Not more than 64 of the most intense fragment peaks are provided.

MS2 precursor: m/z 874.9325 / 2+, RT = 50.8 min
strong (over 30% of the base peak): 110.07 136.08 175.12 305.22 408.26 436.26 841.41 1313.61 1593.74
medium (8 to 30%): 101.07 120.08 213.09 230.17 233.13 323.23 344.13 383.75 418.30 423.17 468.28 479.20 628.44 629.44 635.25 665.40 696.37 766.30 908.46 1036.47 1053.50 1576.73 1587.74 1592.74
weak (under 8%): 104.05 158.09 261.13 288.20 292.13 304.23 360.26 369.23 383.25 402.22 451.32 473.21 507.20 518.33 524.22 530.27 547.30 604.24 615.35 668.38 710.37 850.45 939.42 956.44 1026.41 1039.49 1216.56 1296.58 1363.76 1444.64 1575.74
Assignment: (+304.21)-MPYPDMYQMLR (confidence 99%)
Modified residues: a TMTpro tag on the N-terminus; Monoisotopic mass: 1747.8420 Da; Error: +4.8 ppm; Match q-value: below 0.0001; Source protein: Calcium channel, voltage-dependent, P/Q type, alpha 1A subunit (Cacna1a, A0A571BE75); Taxon: Mus musculus; Order not shown by the fragments: Q8-M9
Marked peaks: 175.12 = y1; 288.20 = y2; 547.30 = y4; 710.37 = y5; 841.41 = y6; 956.44 = y7; 1053.50 = y8; 1216.56 = y9; 1313.61 = y10; 436.26 = b1; 696.37 = b3; 908.46 = b5; 1039.49 = b6; 158.09 = y1-NH3; 402.22 = y3-NH3; 530.27 = y4-NH3; 939.42 = y7-NH3; 1036.47 = y8-NH3; 1296.58 = y10-NH3; 1444.64 = b9-NH3; 408.26 = a1; 668.38 = a3; 213.09 = int(PD); 233.13 = int(PY-CO); 261.13 = int(PY); 292.13 = int(YQ); 344.13 = int(PDM); 423.17 = int(MYQ); 473.21 = int(PYPD); 507.20 = int(YPDM); 635.25 = int(PDMYQ); 766.30 = int(PDMYQM); 101.07 = immonium Q; 104.05 = immonium M; 136.08 = immonium Y; 305.22 = whole tag

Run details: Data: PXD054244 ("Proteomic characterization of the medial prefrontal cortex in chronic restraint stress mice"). Sample source (organism): Mus musculus. Conditions of this sample: material: medial prefrontal cortex. Digestion: trypsin. Instrument = Orbitrap Fusion Lumos.